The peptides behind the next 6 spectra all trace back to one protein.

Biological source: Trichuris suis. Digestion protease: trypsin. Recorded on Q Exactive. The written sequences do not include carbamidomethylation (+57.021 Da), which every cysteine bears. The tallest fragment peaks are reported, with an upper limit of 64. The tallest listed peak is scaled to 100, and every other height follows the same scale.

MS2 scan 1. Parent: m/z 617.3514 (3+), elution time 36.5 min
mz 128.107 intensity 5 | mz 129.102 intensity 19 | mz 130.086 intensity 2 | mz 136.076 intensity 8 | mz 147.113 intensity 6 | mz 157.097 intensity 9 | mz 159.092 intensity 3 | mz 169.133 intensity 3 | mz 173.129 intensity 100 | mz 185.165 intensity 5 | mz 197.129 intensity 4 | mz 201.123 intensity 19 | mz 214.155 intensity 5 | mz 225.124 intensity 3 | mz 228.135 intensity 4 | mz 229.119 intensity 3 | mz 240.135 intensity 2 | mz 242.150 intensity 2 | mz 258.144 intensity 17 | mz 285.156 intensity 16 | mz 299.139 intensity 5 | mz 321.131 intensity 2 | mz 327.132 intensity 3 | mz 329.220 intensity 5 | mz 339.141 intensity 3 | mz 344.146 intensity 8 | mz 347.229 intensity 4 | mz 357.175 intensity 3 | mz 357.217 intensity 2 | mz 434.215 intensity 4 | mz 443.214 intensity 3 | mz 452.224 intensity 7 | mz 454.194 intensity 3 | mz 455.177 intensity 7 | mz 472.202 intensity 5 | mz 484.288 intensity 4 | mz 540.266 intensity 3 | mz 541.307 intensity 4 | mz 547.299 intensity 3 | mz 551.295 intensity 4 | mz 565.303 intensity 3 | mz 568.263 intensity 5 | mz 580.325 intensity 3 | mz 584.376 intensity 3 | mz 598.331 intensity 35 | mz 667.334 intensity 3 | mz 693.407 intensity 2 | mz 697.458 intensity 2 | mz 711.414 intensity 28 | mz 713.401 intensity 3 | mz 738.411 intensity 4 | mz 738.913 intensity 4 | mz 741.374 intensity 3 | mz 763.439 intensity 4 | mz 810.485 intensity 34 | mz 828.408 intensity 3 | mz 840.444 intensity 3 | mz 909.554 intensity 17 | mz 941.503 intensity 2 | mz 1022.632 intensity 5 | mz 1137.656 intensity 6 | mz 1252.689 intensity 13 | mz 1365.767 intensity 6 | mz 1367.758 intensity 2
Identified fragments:
147.113  y1 +K
347.229  y3 +SI
484.288  y4 +H
541.307  y5 +G
598.331  y6 +G
711.414  y7 +L
810.485  y8 +V
909.554  y9 +V
1022.632  y10 +L
1137.656  y11 +D
1252.689  y12 +D
1365.767  y13 +L
201.123  b2 +SI
258.144  b3 +G
357.217  b4 +V
828.408  b8
941.503  b9 +L
129.102  y1-H2O
130.086  y1-NH3
329.220  y3-H2O
580.325  y6-H2O
693.407  y7-H2O
738.411  y14-H2O++
738.913  y14-NH3++
240.135  b3-H2O
173.129  a2
157.097  internal GV
214.155  internal QL-CO
228.135  internal VQ
229.119  internal LD
242.150  internal QL
285.156  internal GVQ
339.141  internal GGHS
344.146  internal LDD
357.175  internal QLD
443.214  internal DDLV
472.202  internal QLDD
Call: SIGVQLDDLVVLGGHSIK, probability 99%

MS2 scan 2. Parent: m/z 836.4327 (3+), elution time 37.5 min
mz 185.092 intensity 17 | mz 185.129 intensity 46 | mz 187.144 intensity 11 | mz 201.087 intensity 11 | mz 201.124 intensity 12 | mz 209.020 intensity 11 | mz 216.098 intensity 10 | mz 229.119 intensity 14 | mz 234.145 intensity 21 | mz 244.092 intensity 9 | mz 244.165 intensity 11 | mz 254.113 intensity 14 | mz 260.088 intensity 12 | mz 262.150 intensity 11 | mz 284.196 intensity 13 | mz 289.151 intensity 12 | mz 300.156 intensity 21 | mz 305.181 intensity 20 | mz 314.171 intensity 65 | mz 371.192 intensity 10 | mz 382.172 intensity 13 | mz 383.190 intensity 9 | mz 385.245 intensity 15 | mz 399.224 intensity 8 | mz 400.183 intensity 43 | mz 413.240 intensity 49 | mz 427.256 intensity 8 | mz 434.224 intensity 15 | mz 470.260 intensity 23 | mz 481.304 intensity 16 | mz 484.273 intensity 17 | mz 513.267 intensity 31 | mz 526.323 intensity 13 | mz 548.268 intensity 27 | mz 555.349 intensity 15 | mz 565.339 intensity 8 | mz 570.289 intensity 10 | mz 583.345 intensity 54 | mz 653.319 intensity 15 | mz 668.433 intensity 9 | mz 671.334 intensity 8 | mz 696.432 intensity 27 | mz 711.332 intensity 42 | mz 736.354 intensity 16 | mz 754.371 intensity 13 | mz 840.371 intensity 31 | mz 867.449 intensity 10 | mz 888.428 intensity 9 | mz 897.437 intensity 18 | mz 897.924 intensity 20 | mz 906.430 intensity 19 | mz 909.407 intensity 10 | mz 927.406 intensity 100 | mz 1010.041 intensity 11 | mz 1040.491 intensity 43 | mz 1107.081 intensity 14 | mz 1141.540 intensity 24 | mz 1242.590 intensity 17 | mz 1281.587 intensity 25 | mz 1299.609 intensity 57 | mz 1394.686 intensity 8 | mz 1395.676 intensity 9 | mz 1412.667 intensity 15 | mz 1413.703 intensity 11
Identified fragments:
234.145  y2 +SK
305.181  y3 +A
434.224  y4 +E
548.268  y5 +N
711.332  y6 +Y
840.371  y7 +E
927.406  y8 +S
1040.491  y9 +L
1141.540  y10 +T
1242.590  y11 +T
1299.609  y12 +G
906.430  y17++
185.129  b2 +LA
314.171  b3 +E
413.240  b4 +V
526.323  b5 +I
583.345  b6 +G
696.432  b7 +I
1281.587  y12-H2O
1394.686  y13-H2O
1395.676  y13-NH3
897.437  y17-H2O++
897.924  y17-NH3++
565.339  b6-H2O
385.245  a4
555.349  a6
668.433  a7
185.092  internal PS
201.087  internal AE
201.124  internal LS
216.098  internal SQ
229.119  internal EV
244.092  internal NE
284.196  internal IGI
300.156  internal AEV
399.224  internal EVIG
400.183  internal PSSQ
513.267  internal PSSQL
570.289  internal PSSQLG
Call: LAEVIGIPSSQLGTTLSEYNEASK, probability 99%

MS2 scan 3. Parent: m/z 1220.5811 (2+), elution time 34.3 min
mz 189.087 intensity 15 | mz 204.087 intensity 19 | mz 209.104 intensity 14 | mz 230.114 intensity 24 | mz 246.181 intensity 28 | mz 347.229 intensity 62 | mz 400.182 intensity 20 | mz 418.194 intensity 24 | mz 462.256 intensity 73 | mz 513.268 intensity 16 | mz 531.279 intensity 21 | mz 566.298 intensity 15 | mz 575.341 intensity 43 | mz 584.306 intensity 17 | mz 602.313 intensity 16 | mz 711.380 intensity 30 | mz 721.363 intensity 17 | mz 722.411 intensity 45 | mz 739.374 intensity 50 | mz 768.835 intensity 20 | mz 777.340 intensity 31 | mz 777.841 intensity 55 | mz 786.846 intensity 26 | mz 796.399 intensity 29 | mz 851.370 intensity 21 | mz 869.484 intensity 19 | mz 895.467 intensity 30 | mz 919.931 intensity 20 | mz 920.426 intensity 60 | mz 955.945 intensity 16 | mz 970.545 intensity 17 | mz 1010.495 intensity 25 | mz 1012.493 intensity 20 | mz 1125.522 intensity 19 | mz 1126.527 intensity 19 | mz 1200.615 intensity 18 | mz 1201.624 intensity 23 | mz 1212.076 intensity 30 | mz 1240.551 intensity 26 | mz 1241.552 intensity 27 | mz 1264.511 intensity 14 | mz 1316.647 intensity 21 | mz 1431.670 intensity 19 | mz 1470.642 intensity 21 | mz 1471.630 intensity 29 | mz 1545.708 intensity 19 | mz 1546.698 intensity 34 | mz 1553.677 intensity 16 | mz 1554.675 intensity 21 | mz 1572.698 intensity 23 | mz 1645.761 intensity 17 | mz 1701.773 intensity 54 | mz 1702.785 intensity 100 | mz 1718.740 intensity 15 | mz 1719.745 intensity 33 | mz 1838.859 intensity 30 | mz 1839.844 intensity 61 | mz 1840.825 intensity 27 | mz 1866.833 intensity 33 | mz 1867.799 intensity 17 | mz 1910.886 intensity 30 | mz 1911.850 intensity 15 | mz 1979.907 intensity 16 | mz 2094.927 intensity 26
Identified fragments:
246.181  y2 +VK
347.229  y3 +T
462.256  y4 +D
575.341  y5 +I
722.411  y6 +F
869.484  y7 +F
1200.615  y10 +TET
1545.708  y13 +DDD
1701.773  y15 +GV
1838.859  y16 +H
919.931  y16++
1126.527  y20++
189.087  b2 +TS
418.194  b4 +TQ
531.279  b5 +L
602.313  b6 +A
739.374  b7 +H
796.399  b8 +G
895.467  b9 +V
1010.495  b10 +D
1125.522  b11 +D
1240.551  b12 +D
1470.642  b14 +TE
1718.740  b16 +TF
400.182  b4-H2O
513.268  b5-H2O
584.306  b6-H2O
721.363  b7-H2O
1553.677  b15-H2O
1554.675  b15-NH3
777.340  b15-H2O++
777.841  b15-NH3++
851.370  b16-NH3++
711.380  a7
1212.076  precursor-NH3++
209.104  internal AH
230.114  internal TQ
1201.624  y10 M+1
1241.552  b12 M+1
1546.698  y13 M+1
1702.785  y15 M+1
Call: TSTQLAHGVDDDTETFFIDTVK, probability 99%

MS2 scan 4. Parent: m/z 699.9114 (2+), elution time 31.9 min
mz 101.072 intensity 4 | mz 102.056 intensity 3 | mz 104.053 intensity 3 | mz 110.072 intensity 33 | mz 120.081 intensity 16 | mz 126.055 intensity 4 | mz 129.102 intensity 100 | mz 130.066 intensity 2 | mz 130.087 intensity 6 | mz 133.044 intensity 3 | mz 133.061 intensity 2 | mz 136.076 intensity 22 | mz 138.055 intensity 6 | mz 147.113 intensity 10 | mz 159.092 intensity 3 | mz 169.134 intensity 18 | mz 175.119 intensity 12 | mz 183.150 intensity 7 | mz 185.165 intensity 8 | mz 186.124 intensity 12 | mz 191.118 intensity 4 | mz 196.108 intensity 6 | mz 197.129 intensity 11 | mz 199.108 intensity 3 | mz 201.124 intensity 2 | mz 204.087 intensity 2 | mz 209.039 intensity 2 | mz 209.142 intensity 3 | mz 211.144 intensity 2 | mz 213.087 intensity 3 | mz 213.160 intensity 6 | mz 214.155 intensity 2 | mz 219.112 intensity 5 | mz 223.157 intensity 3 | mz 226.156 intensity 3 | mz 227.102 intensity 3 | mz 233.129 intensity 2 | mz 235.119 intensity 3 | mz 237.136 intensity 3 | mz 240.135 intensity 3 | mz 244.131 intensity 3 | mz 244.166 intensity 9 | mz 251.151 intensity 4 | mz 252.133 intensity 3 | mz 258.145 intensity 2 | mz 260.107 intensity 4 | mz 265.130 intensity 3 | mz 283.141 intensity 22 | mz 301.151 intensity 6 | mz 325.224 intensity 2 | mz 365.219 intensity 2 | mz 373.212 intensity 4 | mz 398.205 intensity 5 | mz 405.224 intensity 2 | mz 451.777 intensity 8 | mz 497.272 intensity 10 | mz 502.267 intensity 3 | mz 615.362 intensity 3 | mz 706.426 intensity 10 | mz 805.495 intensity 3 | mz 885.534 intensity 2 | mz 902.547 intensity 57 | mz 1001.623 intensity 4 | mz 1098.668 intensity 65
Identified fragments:
175.119  y1 +R
706.426  y6
805.495  y7 +V
902.547  y8 +P
451.777  y8++
1001.623  y9 +V
1098.668  y10 +P
301.151  b3 +DGK
398.205  b4 +P
497.272  b5 +V
283.141  b3-H2O
325.224  internal KPV
502.267  internal PVGFT
120.081  imm F
Call: DGKPVPVGFTIIR, probability 99%

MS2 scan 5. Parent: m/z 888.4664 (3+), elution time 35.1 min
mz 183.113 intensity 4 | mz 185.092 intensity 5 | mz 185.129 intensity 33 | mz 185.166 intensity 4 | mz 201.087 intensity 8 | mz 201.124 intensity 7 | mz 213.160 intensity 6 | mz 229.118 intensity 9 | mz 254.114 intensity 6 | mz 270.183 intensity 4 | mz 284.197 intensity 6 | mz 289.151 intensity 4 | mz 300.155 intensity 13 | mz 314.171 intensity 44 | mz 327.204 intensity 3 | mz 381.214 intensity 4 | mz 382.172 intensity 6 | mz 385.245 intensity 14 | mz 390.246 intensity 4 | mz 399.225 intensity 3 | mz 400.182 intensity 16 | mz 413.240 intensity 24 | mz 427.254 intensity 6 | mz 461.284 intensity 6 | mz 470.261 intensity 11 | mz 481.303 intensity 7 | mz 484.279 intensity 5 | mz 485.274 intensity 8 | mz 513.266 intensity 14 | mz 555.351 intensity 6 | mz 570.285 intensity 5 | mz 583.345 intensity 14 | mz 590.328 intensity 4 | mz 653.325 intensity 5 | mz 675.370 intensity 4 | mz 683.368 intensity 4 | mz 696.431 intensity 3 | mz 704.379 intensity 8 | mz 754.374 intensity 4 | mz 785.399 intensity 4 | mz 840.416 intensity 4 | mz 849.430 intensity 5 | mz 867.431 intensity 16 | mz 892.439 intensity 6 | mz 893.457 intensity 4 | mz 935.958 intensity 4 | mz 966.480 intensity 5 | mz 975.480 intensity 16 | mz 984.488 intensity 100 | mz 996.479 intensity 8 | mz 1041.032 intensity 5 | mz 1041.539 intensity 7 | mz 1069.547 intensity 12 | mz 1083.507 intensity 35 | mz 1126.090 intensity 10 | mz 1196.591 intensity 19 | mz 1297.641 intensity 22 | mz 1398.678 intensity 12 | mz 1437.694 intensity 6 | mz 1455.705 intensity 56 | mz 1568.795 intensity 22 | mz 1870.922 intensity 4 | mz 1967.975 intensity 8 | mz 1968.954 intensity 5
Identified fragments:
390.246  y3 +SKR
461.284  y4 +A
590.328  y5 +E
867.431  y7 +YN
996.479  y8 +E
1083.507  y9 +S
1196.591  y10 +L
1297.641  y11 +T
1398.678  y12 +T
1455.705  y13 +G
1568.795  y14 +L
892.439  y16++ +SQ
1870.922  y17 +S
935.958  y17++
1967.975  y18 +P
984.488  y18++
1041.032  y19++ +I
1069.547  y20++ +G
1126.090  y21++ +I
185.129  b2 +LA
314.171  b3 +E
413.240  b4 +V
583.345  b6 +IG
696.431  b7 +I
849.430  y7-H2O
1437.694  y13-H2O
840.416  y15-NH3++
975.480  y18-H2O++
385.245  a4
555.351  a6
183.113  internal LS-H2O
185.092  internal PS
185.166  internal VI-CO
201.087  internal AE
201.124  internal LS
213.160  internal VI
229.118  internal EV
270.183  internal VIG
284.197  internal IGI
300.155  internal AEV
399.225  internal EVIG
400.182  internal PSSQ
513.266  internal PSSQL
570.285  internal PSSQLG
1041.539  y19++ M+1
Call: LAEVIGIPSSQLGTTLSEYNEASKR, probability 99%

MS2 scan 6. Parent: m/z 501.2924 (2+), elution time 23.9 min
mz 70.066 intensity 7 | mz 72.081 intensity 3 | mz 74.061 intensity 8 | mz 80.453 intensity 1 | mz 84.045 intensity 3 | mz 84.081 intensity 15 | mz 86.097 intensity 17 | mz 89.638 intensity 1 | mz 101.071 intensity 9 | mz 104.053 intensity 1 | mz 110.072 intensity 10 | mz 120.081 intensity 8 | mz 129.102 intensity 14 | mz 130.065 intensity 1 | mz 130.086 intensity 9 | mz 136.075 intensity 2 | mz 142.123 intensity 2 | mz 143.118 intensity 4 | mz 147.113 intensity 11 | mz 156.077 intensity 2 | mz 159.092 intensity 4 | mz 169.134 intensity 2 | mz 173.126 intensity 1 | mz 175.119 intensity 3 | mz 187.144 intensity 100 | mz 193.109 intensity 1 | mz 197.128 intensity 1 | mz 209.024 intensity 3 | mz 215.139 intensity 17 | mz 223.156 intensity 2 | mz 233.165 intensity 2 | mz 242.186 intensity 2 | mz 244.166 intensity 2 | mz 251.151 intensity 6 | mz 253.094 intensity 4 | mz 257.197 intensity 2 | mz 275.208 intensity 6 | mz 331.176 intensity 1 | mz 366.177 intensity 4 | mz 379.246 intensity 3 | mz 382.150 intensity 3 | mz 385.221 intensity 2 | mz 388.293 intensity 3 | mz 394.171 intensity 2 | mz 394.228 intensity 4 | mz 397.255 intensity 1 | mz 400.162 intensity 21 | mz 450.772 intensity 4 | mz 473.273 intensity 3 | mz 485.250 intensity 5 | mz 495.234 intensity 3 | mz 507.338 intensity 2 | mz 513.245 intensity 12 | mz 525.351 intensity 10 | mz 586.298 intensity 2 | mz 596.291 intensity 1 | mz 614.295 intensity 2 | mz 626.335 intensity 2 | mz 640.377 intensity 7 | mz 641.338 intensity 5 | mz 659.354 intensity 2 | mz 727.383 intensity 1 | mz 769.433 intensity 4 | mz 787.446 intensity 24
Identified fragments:
147.113  y1 +K
275.208  y2 +K
388.293  y3 +L
525.351  y4 +H
640.377  y5 +D
787.446  y6 +F
394.228  y6++
450.772  y7++ +L
215.139  b2 +TL
614.295  b5 +FDH
727.383  b6 +L
129.102  y1-H2O
130.086  y1-NH3
257.197  y2-H2O
507.338  y4-H2O
769.433  y6-H2O
385.221  y6-H2O++
197.128  b2-H2O
74.061  a1
187.144  a2
586.298  a5
223.156  internal HL-CO
242.186  internal LK
251.151  internal HL
253.094  internal DH
366.177  internal DHL
379.246  internal HLK
400.162  internal FDH
513.245  internal LFDH
84.081  imm K-NH3
86.097  imm L/I
110.072  imm H
120.081  imm F
Call: TLFDHLKK, probability 99%

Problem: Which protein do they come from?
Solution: fumarate reductase (NADH) (M513_05825, A0A085NAE4).

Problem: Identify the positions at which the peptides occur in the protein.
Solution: TSTQLAHGVDDDTETFFIDTVK (81-102), SIGVQLDDLVVLGGHSIK (129-146), DGKPVPVGFTIIR (155-167), TLFDHLKK (168-175), LAEVIGIPSSQLGTTLSEYNEASK (384-407), LAEVIGIPSSQLGTTLSEYNEASKR (384-408).

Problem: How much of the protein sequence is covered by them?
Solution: Coverage by residue: 86 of 510 (17%).